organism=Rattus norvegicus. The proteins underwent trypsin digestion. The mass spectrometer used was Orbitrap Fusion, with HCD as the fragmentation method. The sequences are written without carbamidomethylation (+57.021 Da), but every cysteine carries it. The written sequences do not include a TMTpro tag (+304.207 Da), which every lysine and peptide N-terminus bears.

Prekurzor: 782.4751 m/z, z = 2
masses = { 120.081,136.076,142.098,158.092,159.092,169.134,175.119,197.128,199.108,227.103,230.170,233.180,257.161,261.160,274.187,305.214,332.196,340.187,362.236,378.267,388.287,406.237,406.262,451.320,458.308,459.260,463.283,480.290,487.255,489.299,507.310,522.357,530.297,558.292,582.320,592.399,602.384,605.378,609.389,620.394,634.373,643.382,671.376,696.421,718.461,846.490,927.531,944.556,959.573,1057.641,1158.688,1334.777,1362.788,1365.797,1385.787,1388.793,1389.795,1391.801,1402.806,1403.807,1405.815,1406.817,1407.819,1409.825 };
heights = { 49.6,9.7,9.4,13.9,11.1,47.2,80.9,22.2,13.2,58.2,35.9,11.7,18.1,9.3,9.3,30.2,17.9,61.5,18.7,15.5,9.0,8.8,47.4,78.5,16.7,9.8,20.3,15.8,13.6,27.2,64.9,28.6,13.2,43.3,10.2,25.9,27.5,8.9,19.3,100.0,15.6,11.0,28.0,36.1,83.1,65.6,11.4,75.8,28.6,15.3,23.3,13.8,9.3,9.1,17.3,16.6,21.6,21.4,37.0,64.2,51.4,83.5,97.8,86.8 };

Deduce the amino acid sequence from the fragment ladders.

The neutral mass of the precursor (m/z 782.4751, 2+) is 1562.936 Da.

We read the y series from the C-terminus, starting from water plus a proton (19.018):
y1 175.119: +156.101 = R
y2 274.187: +99.068 = V
y4 458.308: +184.121 = possibly A + L/I
y5 605.378: +147.070 = F
y6 718.461: +113.083 = L/I
y8 944.556: +226.095 = possibly E + P
y9 1057.641: +113.085 = L/I
y10 1158.688: +101.047 = T
From the last y ion up to MH+: 405.25 = T with the terminal +304.21

We read the b series from the N-terminus, starting from a proton (1.007):
b1 406.262: +405.255 = T with the terminal +304.21
b2 507.310: +101.048 = T
b3 620.394: +113.084 = L/I
b5 846.490: +226.096 = possibly E + P
b6 959.573: +113.083 = L/I

These steps get as far as TTL<226.096>LF<184.121>VR, leaving the gaps open. L stands for leucine or isoleucine, which have the same mass.

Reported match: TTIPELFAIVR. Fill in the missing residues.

226.096 = PE (calculated 226.095)
184.121 = AI (calculated 184.121)
Its calculated mass is 1562.936 Da, and the precursor gives 1562.936.

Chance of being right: 99%
Labelled peaks:
immonium F: 120.081
y1-NH3: 158.092
y1: 175.119
y2-NH3: 257.161
y2: 274.187
cleaved tag: 305.214
internal LFA: 332.196
internal IPE: 340.187
a1: 378.267
b1: 406.262
y4: 458.308
internal PELF: 487.255
b2-H2O: 489.299
b2: 507.310
internal PELFA: 558.292
a3: 592.399
b3-H2O: 602.384
y5: 605.378
b3: 620.394
internal PELFAI: 671.376
y6: 718.461
b5: 846.490
y8-NH3: 927.531
y8: 944.556
b6: 959.573
y9: 1057.641
y10: 1158.688